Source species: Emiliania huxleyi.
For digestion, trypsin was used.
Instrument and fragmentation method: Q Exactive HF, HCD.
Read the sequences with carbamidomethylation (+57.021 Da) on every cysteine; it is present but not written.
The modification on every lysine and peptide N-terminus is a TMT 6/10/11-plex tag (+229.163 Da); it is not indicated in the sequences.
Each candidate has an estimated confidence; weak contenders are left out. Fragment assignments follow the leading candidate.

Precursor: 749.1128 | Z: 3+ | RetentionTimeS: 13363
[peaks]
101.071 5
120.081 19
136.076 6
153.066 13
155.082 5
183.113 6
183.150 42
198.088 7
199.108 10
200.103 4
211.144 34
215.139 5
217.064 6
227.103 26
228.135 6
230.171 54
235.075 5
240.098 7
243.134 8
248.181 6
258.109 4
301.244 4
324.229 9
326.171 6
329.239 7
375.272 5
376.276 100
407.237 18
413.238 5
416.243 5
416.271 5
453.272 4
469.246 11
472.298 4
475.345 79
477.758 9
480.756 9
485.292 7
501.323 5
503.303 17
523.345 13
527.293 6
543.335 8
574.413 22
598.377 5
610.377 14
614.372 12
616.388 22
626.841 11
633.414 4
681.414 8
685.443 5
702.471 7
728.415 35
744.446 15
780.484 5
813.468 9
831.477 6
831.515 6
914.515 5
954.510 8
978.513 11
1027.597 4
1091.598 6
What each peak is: 376.276 (y1), 475.345 (y2), 574.413 (y3), 702.471 (y4), 831.515 (y5), 329.239 (b1), 416.271 (b2), 503.303 (b3), 616.388 (b4), 744.446 (b5), 831.477 (b6), 978.513 (b7), 1091.598 (b8), 685.443 (y4-17), 485.292 (b3-18), 598.377 (b4-18), 813.468 (b6-18), 914.515 (b7-64), 1027.597 (b8-64), 301.244 (a1), 324.229 (internal LPL), 453.272 (internal PLLE), 101.071 (immonium Q), 230.171 (intact tag)
Proposed sequence: VSSLQSM[+15.9949]LPLLEQVVK, probability 99%
Modifications: oxidation on M7; Matched intensity: 50%; Backbone bonds with an ion: 13 of 15; Taxon: Emiliania huxleyi